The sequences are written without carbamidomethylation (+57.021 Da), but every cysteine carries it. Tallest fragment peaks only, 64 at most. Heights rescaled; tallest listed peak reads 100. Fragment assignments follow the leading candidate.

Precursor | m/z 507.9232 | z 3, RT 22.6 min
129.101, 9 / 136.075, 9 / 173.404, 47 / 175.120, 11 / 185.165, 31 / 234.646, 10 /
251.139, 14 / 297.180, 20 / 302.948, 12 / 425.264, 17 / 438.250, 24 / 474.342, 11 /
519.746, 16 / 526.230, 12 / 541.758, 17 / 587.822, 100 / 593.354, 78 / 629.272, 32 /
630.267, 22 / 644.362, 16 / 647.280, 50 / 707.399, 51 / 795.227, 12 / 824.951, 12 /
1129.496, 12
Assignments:
y1	175.120
y5 2+	297.180
y3	425.264
y8 2+	438.250
y5	593.354
b5-H2O	629.272
b5	647.280
y6	707.399
Interpretation: QQFENPANPAIHR
Confidence: probable, 90%
Runners-up: n/a
Molecular formula: C66H100N22O20
Calculated mass: 1520.7484 Da
Precursor mass error: -0.4 ppm
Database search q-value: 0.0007
Protein: Cysteine synthase (cysK1, A0A0D8FRU4)
Neutral mass: 1520.748 Da
Residues whose order the peaks leave open: Q1-N5, P6-A7, P9-A10, I11-H12

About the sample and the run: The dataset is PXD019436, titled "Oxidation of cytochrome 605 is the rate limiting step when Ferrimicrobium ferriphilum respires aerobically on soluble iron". Organism(s): Ferrimicrobium acidiphilum DSM 19497. Sample details: strain: DSM 19497; material: cells. The peptides come from proteins digested with trypsin. MS/MS on Orbitrap Fusion, fragmentation by HCD.